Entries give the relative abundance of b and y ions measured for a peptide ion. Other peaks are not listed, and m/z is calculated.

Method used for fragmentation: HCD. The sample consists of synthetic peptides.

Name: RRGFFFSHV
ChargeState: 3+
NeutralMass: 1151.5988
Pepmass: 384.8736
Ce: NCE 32
mz: [118.086, 157.108, 185.619, 255.145, 259.153, 313.210, 332.688, 342.177, 406.222, 449.738, 489.246, 517.299, 518.267, 664.368, 811.436, 840.404, 898.468]
ab: [23, 6, 5, 26, 9, 3, 51, 11, 72, 100, 11, 4, 11, 16, 13, 3, 6]
ann: ["y1", "b2 2+", "b3 2+", "y2", "b4 2+", "b2", "b5 2+", "y3", "b6 2+", "b7 2+", "y4", "b4", "b8 2+", "b5", "b6", "y7", "b7"]

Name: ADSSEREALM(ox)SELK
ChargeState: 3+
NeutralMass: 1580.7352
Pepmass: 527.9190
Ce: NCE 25
mz: [147.113, 187.071, 260.197, 274.103, 368.699, 423.683, 476.271, 546.790, 611.311, 623.307, 654.827, 698.343, 736.391, 755.856, 846.359]
ab: [3, 24, 5, 3, 2, 1, 4, 3, 9, 8, 19, 100, 4, 31, 2]
ann: ["y1", "b2", "y2", "b3", "y6 2+", "b8 2+", "y4", "y9 2+", "y10 2+", "y5", "y11 2+", "y12 2+", "y6", "y13 2+", "b8"]

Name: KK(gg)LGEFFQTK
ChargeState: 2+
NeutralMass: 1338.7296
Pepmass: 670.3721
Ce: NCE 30
mz: [147.113, 248.160, 371.240, 376.219, 482.766, 484.324, 523.287, 546.795, 597.319, 606.325, 799.398, 817.457, 856.420, 964.525, 969.504, 1092.584, 1193.631, 1211.642]
ab: [33, 70, 62, 27, 14, 22, 20, 8, 13, 28, 12, 34, 61, 42, 100, 36, 19, 41]
ann: ["y1", "y2", "b2", "y3", "b7 2+", "b3", "y4", "b8 2+", "b9 2+", "y9 2+", "y6", "b6", "y7", "b7", "y8", "b8", "b9", "y9"]

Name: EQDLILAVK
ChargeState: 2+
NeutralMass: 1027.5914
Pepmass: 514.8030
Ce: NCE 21
mz: [147.113, 246.181, 258.108, 317.218, 373.135, 386.252, 430.302, 450.282, 486.219, 543.386, 656.471, 771.497, 882.493]
ab: [21, 17, 12, 38, 2, 2, 100, 4, 2, 79, 18, 69, 2]
ann: ["y1", "y2", "b2", "y3", "b3", "y7 2+", "y4", "y8 2+", "b4", "y5", "y6", "y7", "b8"]

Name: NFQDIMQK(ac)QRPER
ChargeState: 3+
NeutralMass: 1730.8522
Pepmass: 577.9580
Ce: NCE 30
mz: [175.119, 262.119, 343.191, 390.177, 401.214, 428.243, 492.273, 505.204, 557.793, 614.335, 671.848, 735.878, 809.412]
ab: [4, 8, 1, 6, 3, 3, 9, 2, 28, 34, 75, 100, 6]
ann: ["y1", "b2", "y5 2+", "b3", "y3", "y6 2+", "y7 2+", "b4", "y8 2+", "y9 2+", "y10 2+", "y11 2+", "y12 2+"]